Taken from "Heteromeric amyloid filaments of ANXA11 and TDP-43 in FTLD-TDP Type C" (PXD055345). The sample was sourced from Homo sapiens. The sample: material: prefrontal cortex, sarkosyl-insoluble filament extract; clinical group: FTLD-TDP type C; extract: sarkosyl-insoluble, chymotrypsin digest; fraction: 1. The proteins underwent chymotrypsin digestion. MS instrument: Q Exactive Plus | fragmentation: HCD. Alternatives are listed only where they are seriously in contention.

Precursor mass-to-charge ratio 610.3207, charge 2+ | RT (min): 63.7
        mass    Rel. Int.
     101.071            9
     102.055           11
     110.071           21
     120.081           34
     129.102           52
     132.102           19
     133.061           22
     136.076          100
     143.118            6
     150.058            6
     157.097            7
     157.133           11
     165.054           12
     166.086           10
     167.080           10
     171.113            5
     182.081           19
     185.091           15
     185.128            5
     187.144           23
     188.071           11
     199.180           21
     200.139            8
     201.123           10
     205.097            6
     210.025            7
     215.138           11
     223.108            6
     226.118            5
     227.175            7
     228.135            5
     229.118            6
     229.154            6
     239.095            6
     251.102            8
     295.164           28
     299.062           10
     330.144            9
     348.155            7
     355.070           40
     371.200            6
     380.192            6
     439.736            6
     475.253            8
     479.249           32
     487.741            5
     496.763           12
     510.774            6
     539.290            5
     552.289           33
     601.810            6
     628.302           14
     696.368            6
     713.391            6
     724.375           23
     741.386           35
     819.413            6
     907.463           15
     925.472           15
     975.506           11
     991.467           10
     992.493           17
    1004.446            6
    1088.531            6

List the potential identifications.
KNQQEIPSYL
Confidence in the match: very strong, 99%
Alternatives: none

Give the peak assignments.
101.07 = imm. Q; 102.06 = imm. E; 132.10 = y1; 136.08 = imm. Y; 226.12 = b2-NH3; 295.16 = y2; 330.14 = PSY-H2O internal; 348.16 = PSY internal; 371.20 = b3; 479.25 = y4; 601.81 = parent-NH3²⁺; 628.30 = b5; 713.39 = a6; 741.39 = b6; 907.46 = b8-H2O; 925.47 = b8; 1088.53 = b9